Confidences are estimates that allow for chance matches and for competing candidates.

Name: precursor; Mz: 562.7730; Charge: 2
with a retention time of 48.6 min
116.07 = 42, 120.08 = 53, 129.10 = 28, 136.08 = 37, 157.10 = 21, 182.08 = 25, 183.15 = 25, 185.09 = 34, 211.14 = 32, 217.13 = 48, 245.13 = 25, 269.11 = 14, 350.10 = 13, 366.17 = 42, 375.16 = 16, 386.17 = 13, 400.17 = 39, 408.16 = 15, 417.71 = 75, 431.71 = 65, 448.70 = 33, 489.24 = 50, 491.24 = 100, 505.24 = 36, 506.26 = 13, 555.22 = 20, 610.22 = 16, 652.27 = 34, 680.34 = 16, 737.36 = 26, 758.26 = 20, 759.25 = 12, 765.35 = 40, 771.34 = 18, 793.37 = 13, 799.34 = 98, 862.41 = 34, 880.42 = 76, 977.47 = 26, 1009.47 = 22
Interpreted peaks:
| m/z | ion |
|---|---|
| 116.07 | y1 |
| 880.42 | y8 |
| 977.47 | y9 |
| 489.24 | y9^2 |
| 245.13 | b2 |
| 799.34 | b7 |
| 400.17 | b7^2 |
| 448.70 | b8^2 |
| 1009.47 | b9 |
| 505.24 | b9^2 |
| 211.14 | y2-H2O |
| 862.41 | y8-H2O |
| 431.71 | y8-H2O^2 |
| 217.13 | a2 |
| 771.34 | a7 |
| 157.10 | int(PS-CO) |
| 185.09 | int(PS) |
| 652.27 | int(PSSQDH) |
| 120.08 | F immonium |
Peptide: FPSSQDHPLP
Estimated probability: 99%
Alternative assignments: nothing close
PTMs: none; Formula: C51H73N13O16; Calculated mass: 1123.5298 Da; Matched intensity: 58%; Bonds covered: 5 of 9; Taxon: Homo sapiens; Precursor neutral mass: 1123.531 Da

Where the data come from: The sample was prepared from Homo sapiens. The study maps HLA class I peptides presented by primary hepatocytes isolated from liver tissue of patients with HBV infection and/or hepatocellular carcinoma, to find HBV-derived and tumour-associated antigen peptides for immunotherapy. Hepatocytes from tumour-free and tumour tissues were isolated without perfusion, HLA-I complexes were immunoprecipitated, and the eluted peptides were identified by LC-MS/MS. Measurement was carried out with no protease digestion. Tandem mass spectra were obtained on Orbitrap Fusion Lumos by means of HCD fragmentation.